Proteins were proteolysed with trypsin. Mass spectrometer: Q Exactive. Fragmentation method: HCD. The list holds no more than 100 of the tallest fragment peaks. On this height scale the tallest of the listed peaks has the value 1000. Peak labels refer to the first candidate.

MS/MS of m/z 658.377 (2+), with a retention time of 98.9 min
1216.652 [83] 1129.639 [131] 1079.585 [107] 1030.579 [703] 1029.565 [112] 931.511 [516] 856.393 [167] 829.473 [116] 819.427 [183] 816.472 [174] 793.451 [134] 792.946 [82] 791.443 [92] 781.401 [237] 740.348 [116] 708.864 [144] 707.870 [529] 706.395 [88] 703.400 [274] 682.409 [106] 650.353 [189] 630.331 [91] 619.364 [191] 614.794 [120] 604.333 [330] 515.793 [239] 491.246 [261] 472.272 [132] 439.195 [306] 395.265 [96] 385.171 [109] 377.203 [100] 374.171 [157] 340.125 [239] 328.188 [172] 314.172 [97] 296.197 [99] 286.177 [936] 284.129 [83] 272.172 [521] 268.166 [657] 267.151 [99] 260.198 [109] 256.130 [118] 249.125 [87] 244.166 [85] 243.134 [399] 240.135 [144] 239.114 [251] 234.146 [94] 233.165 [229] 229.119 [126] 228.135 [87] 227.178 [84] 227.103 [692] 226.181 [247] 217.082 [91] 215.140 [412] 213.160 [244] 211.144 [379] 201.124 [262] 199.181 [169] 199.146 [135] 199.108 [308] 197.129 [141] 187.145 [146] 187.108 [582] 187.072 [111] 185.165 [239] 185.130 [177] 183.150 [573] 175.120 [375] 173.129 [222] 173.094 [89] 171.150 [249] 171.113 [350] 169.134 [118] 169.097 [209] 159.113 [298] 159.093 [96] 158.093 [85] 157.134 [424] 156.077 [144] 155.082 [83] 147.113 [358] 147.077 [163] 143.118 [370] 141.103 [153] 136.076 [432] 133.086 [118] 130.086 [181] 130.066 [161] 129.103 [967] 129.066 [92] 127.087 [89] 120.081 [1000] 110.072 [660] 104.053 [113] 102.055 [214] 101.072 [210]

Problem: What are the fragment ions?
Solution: {"147.113": "y1 +K", "377.203": "y3 +TE", "491.246": "y4 +N", "604.333": "y5 +I", "703.400": "y6 +V", "931.511": "y8 +DL", "1030.579": "y9 +V", "515.793": "y9++", "1129.639": "y10 +V", "187.108": "b2 +VS", "286.177": "b3 +V", "129.103": "y1-H2O", "130.086": "y1-NH3", "169.097": "b2-H2O", "268.166": "b3-H2O", "159.113": "a2", "314.172": "VVD internal", "328.188": "VDL internal", "102.055": "imm(E)"}

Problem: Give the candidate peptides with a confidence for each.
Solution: VSVVDLVINTEK
Conf.: 99%

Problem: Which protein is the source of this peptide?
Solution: Glyceraldehyde-3-phosphate dehydrogenase (AXG93_812s1060, A0A176VZ06), residues 332 to 343.

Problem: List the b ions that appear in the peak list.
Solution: b2 and b3.

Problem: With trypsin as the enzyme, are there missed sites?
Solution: Zero missed sites.